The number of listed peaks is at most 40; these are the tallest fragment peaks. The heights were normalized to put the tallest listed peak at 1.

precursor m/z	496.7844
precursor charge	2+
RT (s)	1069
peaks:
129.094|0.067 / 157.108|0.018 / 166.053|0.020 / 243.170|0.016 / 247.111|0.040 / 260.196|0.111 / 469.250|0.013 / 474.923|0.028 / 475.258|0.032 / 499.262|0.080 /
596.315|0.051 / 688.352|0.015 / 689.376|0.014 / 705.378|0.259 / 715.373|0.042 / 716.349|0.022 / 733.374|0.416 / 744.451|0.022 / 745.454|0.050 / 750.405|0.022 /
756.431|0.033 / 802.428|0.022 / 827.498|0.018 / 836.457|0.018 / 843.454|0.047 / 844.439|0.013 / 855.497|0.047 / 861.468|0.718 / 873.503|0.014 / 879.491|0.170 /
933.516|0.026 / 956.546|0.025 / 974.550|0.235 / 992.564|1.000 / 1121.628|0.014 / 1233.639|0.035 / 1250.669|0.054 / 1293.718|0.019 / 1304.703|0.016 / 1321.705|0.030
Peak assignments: 243.170 is y2-NH3; 260.196 is y2; 499.262 is b5; 596.315 is b6; 705.378 is a7; 716.349 is b7-NH3; 733.374 is b7; 836.457 is y8; 843.454 is b8-H2O; 844.439 is b8-NH3; 861.468 is b8; 992.564 is parent
Interpretation: RPSTGPHKL (very high)
Formula: C43H73N15O12 | Intensity explained: 71% | Cleavages seen: 5 of 8 | Measured neutral mass: 991.554 Da

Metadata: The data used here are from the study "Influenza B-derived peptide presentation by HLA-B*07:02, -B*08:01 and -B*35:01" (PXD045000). Material from Homo sapiens was analysed. No digest: the peptides were measured without adding a protease. Tandem mass spectra were obtained on Q Exactive.